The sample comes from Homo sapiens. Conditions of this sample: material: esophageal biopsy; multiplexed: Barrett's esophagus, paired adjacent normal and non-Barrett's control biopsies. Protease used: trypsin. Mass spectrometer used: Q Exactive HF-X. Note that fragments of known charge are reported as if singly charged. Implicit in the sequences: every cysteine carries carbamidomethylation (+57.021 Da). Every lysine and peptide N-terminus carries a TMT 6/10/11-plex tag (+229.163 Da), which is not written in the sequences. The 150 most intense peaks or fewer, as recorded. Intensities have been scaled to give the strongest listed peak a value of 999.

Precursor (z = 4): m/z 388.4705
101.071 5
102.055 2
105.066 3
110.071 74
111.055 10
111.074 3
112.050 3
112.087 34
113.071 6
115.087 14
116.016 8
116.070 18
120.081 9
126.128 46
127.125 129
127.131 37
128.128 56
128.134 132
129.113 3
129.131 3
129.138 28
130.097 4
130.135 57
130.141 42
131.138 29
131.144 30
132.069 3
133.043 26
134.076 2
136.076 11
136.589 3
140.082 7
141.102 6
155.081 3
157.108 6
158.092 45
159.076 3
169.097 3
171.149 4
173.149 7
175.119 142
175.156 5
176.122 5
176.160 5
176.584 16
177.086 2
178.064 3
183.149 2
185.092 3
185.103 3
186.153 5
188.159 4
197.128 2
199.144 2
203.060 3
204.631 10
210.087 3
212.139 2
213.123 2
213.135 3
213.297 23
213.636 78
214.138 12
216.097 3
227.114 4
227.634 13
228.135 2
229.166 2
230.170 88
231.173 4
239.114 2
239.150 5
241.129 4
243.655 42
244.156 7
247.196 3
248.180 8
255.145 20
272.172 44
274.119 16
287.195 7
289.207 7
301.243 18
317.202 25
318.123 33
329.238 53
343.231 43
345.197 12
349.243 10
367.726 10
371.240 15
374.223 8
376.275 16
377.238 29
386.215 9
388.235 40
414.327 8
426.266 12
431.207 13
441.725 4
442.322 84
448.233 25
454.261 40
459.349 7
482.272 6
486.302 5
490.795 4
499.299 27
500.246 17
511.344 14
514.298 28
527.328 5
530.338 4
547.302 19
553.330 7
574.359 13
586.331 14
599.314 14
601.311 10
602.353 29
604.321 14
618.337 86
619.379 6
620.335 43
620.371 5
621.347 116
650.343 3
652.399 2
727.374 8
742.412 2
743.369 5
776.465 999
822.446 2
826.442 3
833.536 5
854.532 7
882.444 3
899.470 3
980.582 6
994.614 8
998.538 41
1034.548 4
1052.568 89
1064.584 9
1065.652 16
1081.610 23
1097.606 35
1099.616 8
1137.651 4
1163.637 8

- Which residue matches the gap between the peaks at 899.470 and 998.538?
  Subtraction gives 99.068, which matches the residue mass of valine (V) (99.068).

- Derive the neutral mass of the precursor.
  (m/z − 1.00728) × 4 = 1549.853 Da.

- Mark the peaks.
  175.119 y1; 272.172 y2; 136.589 y2++; 386.215 y3; 499.299 y4; 743.369 y6; 899.470 y7; 998.538 y8; 1097.606 y9; 317.202 b1; 454.261 b2; 227.634 b2++; 553.330 b3; 652.399 b4; 1052.568 b7; 157.108 y1-H2O; 158.092 y1-NH3; 255.145 y2-NH3; 482.272 y4-NH3; 882.444 y7-NH3; 441.725 y7-NH3++; 289.207 a1; 426.266 a2; 500.246 internal VRED; 102.055 immonium E; 110.071 immonium H; 112.087 immonium R-NH3; 129.113 immonium R; 230.170 intact tag; 126.128 tag reporter; 127.125 tag reporter; 127.131 tag reporter; 128.128 tag reporter; 128.134 tag reporter; 129.131 tag reporter; 129.138 tag reporter; 130.135 tag reporter; 130.141 tag reporter; 131.138 tag reporter; 131.144 tag reporter; 111.074 immonium H isotope; 176.122 y1 isotope; 228.135 b2++ isotope; 231.173 intact tag isotope

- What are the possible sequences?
  SHVVREDLNPR
Probability correct: 0.99
Alternative assignments: none

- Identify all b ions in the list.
  b1, b2, b3, b4 and b7.

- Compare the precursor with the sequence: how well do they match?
  The deviation from the calculated m/z of 388.4705 is +0.1 ppm.

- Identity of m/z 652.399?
  The peak at m/z 652.399 belongs to b4, i.e. the first 4 residues (SHVV), charge 1+.

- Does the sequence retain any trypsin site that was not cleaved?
  1 skipped, after R5.